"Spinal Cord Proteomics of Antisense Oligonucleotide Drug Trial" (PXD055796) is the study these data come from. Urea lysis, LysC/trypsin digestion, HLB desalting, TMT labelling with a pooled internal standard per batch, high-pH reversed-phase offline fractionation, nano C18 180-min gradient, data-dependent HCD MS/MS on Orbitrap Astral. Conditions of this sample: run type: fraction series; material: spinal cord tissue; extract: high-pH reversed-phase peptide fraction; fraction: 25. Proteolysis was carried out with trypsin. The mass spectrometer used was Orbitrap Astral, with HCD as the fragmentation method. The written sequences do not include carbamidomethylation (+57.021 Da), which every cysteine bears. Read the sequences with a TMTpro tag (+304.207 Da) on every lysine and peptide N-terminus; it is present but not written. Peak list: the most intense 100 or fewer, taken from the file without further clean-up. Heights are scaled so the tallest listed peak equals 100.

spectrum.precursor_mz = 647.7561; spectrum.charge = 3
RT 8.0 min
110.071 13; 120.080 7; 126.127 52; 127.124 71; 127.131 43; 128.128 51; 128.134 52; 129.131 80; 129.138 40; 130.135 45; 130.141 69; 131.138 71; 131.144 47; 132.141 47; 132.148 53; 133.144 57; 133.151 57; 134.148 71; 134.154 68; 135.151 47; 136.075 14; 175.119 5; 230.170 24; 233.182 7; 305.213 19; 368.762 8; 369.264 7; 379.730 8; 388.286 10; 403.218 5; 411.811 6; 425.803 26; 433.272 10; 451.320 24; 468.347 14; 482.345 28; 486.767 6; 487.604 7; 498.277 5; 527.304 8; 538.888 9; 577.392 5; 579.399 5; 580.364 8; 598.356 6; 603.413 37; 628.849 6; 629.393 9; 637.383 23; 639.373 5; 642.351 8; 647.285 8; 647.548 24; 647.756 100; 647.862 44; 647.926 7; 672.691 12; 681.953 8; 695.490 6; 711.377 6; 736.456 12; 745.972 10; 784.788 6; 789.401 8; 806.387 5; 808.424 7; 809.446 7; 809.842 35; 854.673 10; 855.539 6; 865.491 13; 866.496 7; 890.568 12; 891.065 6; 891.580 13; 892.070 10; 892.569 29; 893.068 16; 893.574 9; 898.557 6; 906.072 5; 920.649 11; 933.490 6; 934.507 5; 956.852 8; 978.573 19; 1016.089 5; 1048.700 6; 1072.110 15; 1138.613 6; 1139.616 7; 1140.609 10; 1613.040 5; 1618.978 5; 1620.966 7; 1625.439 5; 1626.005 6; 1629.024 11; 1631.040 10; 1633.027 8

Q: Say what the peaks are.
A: y1 +K at 451.320 | y2 +E at 580.364 | y3 +G at 637.383 | y4 +V at 736.456 | y5 +E at 865.491 | y6 +L at 978.573 | b2^2+ +KL at 425.803 | b3^2+ +I at 482.345 | b4^2+ +L at 538.888 | b5^2+ +E at 603.413 | b8^2+ +VGE at 745.972 | p^3+ at 647.756 | cleaved tag at 305.213 | tag reporter at 126.127 | tag reporter at 127.124 | tag reporter at 127.131 | tag reporter at 128.128 | tag reporter at 128.134 | tag reporter at 129.131 | tag reporter at 129.138 | tag reporter at 130.135 | tag reporter at 130.141 | tag reporter at 131.138 | tag reporter at 131.144 | tag reporter at 132.141 | tag reporter at 132.148 | tag reporter at 133.144 | tag reporter at 133.151 | tag reporter at 134.148 | tag reporter at 134.154 | tag reporter at 135.151 | y5 iso1 at 866.496

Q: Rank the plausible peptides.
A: KLILEVGEK
Estimated confidence: very strong, 99%

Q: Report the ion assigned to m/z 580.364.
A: Assignment for m/z 580.364: y2, i.e. the last 2 residues (EK), charge 1+.

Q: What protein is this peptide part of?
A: E3 ubiquitin-protein ligase TRIM4 (TRIM4, Q9C037), residues 248 to 256.

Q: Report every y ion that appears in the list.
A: y1, y2, y3, y4, y5 and y6.

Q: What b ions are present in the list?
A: b2, b3, b4, b5 and b8.